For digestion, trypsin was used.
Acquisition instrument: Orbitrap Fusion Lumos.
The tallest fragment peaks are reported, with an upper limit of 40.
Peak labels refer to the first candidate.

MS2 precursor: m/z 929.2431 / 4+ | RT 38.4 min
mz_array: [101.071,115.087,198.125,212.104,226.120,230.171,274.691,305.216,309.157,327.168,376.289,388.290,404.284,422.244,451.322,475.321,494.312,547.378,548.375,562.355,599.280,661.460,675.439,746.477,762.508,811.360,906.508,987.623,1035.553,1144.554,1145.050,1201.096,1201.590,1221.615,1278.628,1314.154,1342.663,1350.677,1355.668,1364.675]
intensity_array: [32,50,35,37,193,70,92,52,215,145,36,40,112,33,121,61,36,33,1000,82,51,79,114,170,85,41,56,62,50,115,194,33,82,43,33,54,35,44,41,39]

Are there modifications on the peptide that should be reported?
Yes. On the peptide: a TMTpro tag on the N-terminus, carbamidomethylation on C6 and a TMTpro tag on K29.

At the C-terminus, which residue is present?
It is lysine (K).

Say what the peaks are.
451.322 [y1], 548.375 [y2], 274.691 [y2^2], 661.460 [y3], 762.508 [y4], 987.623 [y6], 494.312 [y6^2], 404.284 [b1], 475.321 [b2], 562.355 [b3], 675.439 [b4], 746.477 [b5], 906.508 [b6], 1035.553 [b7], 1221.615 [b9], 1144.554 [b18^2], 1201.096 [b19^2], 1355.668 [b23-NH3^2], 376.289 [a1], 198.125 [internal-QP-CO], 226.120 [internal-QP], 309.157 [internal-TPQ-H2O], 327.168 [internal-TPQ], 101.071 [imm. Q], 305.216 [tag ion], 1145.050 [b18^2+i], 1201.590 [b19^2+i]

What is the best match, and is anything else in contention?
[TMTpro]-VASLAC[Carbamidomethyl]EGEQQPDTRPEDLPGATPQTLPK[TMTpro]
P(correct): 99%

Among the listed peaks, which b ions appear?
b1, b2, b3, b4, b5, b6, b7, b9, b18 and b19.